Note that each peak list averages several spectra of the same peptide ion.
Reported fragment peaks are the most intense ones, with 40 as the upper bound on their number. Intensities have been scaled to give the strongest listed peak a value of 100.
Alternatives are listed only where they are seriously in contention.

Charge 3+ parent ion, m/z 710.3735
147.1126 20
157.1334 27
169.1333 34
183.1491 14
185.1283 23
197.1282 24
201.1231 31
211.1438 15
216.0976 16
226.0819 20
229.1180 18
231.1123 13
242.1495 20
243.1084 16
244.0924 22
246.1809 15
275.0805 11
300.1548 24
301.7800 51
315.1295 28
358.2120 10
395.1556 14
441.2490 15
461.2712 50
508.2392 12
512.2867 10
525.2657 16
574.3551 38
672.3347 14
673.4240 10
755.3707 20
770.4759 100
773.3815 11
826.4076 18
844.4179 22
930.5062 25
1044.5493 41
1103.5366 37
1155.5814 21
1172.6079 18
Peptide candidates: {"QDAPLFTAIQNC[Carbamidomethyl]PVLSQVK": "99%"}
Theoretical neutral mass: 2128.0987 Da; Protein match: Glycogen debranching enzyme (glgX, P15067); Location: 349-367; Taxon: Escherichia coli; Order taken from the database: Q1-D2, P4-L5, S16-Q17
Ion assignments: 147.1126 is y1, 157.1334 is internal-AI-CO, 169.1333 is internal-PV-CO, 183.1491 is internal-PL-CO, 185.1283 is internal-AI, 197.1282 is internal-PV, 201.1231 is internal-LS, 211.1438 is internal-PL, 216.0976 is a2, 226.0819 is b2-H2O, 242.1495 is internal-IQ, 243.1084 is internal-QN, 244.0924 is b2, 246.1809 is y2, 275.0805 is internal-NC[Carbamidomethyl], 315.1295 is b3, 358.2120 is internal-PLF, 395.1556 is b4-NH3, 461.2712 is y4, 508.2392 is b5-NH3, 525.2657 is b5, 574.3551 is y5, 672.3347 is b6, 673.4240 is y6, 755.3707 is b7-H2O, 770.4759 is y7, 773.3815 is b7, 826.4076 is b8-H2O, 844.4179 is b8, 930.5062 is y8, 1044.5493 is y9, 1155.5814 is y10-NH3, 1172.6079 is y10

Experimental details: Taxonomy: Escherichia coli. The fragments were produced by HCD.